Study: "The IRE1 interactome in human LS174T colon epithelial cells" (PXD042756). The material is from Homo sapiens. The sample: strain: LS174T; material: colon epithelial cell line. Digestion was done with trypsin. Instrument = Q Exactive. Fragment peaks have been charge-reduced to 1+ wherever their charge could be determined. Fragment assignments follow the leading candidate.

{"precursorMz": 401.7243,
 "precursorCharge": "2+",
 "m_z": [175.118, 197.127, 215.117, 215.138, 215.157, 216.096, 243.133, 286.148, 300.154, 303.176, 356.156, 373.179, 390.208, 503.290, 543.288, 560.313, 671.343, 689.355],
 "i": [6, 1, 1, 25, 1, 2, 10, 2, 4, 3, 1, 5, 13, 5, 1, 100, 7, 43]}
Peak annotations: 175.118 y1 | 215.138 a2 | 216.096 internal SQ | 243.133 b2 | 286.148 y2-NH3 | 300.154 b3 | 303.176 y2 | 373.179 y3-NH3 | 390.208 y3 | 503.290 y4 | 543.288 y5-NH3 | 560.313 y5 | 671.343 y6-H2O | 689.355 y6
Top hit: LEGLSQR, probability 0.99
Modified residues: none
Theoretical neutral mass: 801.4345 Da
Bond coverage: 6 of 6
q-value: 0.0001
Protein match: Myosin-9 (MYH9, P35579)
Neutral mass: 801.434 Da
Cleavage: one end was not made by the enzyme
Stretches of unproven order: none